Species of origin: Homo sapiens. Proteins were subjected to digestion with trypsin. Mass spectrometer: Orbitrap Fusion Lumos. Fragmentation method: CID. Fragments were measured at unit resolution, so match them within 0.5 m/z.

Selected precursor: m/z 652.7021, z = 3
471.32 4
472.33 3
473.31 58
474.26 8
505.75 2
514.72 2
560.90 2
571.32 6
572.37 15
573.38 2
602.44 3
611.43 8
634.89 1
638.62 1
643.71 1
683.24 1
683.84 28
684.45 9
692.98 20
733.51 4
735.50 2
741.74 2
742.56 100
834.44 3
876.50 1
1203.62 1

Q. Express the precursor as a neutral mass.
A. Evaluating 3 × (m/z − 1.00728) gives 1955.084 Da.

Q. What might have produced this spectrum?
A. (+229.16)-GDADM(+15.99)YDLPK(+229.16)K(+229.16)
ID confidence: 0.90

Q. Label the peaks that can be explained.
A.
y6^2: 611.43
y8^2: 742.56
b3: 473.31
b5: 735.50
y6-H2O^2: 602.44
b4-NH3: 571.32
b3+i: 474.26

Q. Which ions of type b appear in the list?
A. b3 and b5.

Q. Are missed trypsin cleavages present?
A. Number missed: 1, directly after K10.